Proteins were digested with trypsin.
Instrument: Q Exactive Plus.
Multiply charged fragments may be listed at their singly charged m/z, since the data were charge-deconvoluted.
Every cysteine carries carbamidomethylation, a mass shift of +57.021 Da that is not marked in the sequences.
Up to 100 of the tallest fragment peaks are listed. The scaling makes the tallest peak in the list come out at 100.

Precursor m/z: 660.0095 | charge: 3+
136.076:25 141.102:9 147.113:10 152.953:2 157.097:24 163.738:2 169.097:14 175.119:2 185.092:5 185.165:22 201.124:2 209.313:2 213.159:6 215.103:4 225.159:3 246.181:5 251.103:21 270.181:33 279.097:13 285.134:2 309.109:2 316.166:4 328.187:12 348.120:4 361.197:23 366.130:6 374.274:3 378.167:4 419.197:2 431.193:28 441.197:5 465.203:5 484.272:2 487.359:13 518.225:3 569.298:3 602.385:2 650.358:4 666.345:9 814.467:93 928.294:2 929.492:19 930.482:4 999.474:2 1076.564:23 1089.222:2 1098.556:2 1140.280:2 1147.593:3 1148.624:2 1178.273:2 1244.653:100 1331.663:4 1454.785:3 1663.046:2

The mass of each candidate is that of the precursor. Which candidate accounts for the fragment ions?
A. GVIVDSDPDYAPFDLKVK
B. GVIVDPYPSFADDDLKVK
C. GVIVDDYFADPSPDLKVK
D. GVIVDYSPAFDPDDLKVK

D: GVIVDYSPAFDPDDLKVK. Matched b and y ion counts: 8 for A, 9 for B, 8 for C and 14 for D.

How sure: 99%
Identified fragments:
Imm-Y	136.076
int(PA-CO)	141.102
y1	147.113
b2	157.097
int(PA)	169.097
int(SP)	185.092
int(VI-CO)	185.165
int(VI)	213.159
int(VD)	215.103
y2	246.181
int(YS)	251.103
b3	270.181
int(DY)	279.097
int(PAF)	316.166
int(IVD)	328.187
int(DYS-H2O)	348.120
int(DYS)	366.130
y3	374.274
int(VDY)	378.167
int(PAFD)	431.193
int(PDDL)	441.197
b5	484.272
y4	487.359
y5	602.385
y12^2	666.345
y7	814.467
y8	929.492
y9	1076.564
y10	1147.593
y11	1244.653